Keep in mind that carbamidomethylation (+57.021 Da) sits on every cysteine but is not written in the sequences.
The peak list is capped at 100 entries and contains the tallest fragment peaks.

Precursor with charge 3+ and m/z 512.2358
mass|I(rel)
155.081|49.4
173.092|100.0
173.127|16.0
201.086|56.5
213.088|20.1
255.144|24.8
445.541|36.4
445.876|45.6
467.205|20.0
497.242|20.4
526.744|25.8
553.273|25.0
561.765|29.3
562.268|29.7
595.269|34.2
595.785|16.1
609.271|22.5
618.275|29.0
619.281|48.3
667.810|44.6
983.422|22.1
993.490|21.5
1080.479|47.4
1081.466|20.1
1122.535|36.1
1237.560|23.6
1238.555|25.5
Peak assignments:
m/z 255.144: y2 +HV
m/z 993.490: y8
m/z 497.242: y8++
m/z 1122.535: y9 +E
m/z 561.765: y9++
m/z 1237.560: y10 +D
m/z 619.281: y10++
m/z 667.810: y11++ +P
m/z 445.541: y11+++
m/z 201.086: b2 +AE
m/z 173.092: a2
m/z 213.088: internal-PD
m/z 445.876: y11+++ isotope
m/z 562.268: y9++ isotope
m/z 1238.555: y10 isotope
ID: AEPDESNARYFHV
Confidence: 0.90
Modifications: none
Elemental formula: C67H95N19O23
Theoretical neutral mass: 1533.6848 Da
Mass error: +0.5 ppm
Cleavages seen: 5 of 12
Neutral mass: 1533.686 Da
Cleavage: one end was not made by the enzyme

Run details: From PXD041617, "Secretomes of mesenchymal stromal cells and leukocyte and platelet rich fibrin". The material is from Homo sapiens. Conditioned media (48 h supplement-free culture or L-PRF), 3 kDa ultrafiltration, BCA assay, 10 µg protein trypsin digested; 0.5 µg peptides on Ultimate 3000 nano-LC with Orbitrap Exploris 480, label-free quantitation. Experimental condition: material: L-PRF conditioned medium; extract: conditioned medium, 3 kDa ultrafiltration. Enzyme used for proteolysis: trypsin. Peptides were fragmented with HCD.